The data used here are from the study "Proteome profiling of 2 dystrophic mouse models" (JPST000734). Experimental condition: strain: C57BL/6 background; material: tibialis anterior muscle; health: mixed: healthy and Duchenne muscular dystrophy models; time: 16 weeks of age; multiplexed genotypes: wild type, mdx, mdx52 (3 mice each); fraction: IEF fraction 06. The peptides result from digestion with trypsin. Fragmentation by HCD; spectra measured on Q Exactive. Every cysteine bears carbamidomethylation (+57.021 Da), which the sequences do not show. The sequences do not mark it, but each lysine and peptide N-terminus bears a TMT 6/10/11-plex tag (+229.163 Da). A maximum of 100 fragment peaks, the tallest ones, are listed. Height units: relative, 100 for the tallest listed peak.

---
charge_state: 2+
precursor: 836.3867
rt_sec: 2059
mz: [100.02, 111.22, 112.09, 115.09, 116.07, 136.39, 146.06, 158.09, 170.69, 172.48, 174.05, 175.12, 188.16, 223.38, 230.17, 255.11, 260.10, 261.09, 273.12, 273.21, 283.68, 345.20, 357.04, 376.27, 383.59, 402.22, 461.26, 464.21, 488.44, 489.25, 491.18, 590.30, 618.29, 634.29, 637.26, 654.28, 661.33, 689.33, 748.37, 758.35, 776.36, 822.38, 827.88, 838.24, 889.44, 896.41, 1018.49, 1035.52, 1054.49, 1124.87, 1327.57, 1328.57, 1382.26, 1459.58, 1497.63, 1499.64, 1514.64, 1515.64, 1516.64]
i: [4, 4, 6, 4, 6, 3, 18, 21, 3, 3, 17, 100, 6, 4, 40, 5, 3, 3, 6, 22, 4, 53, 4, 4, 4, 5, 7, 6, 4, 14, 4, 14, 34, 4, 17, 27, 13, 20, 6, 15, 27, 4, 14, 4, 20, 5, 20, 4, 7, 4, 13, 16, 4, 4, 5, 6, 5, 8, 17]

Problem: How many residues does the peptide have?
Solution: A total of 13 residues.

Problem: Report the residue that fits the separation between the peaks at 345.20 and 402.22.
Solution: The observed gap, 57.02, agrees with the residue mass of glycine (G), 57.02.

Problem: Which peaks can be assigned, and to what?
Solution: y1 +R = 175.12, y4 +SSD = 464.21, y5 +W[Trp->Kynurenin] = 654.28, y7 +LE = 896.41, y9 +AS = 1054.49, y12 +GSE = 1327.57, b1 +D = 345.20, b2 +G = 402.22, b3 +S = 489.25, b4 +E = 618.29, b5 +A = 689.33, b6 +S = 776.36, b7 +L = 889.44, b8 +E = 1018.49, y1-17 = 158.09, y2-17 = 273.12, y5-17 = 637.26, b6-18 = 758.35, a3 = 461.26, a4 = 590.30, a6 = 748.37, precursor-17^2 = 827.88, immonium R-17 = 112.09, tag ion = 230.17, y12 M+1 = 1328.57

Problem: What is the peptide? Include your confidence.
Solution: DGSEASLEW[Trp->Kynurenin]SSDR
Assignment confidence: highly likely
Other candidates: none close

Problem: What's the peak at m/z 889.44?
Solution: The annotation at m/z 889.44 is b7, which stands for the first 7 residues (DGSEASL), charge 1+.

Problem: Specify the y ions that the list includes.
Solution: y1, y4, y5, y7, y9 and y12.

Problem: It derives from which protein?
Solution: Laminin subunit gamma-1 (Lamc1, P02468), residues 530 to 542.

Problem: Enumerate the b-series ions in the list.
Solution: b1, b2, b3, b4, b5, b6, b7 and b8.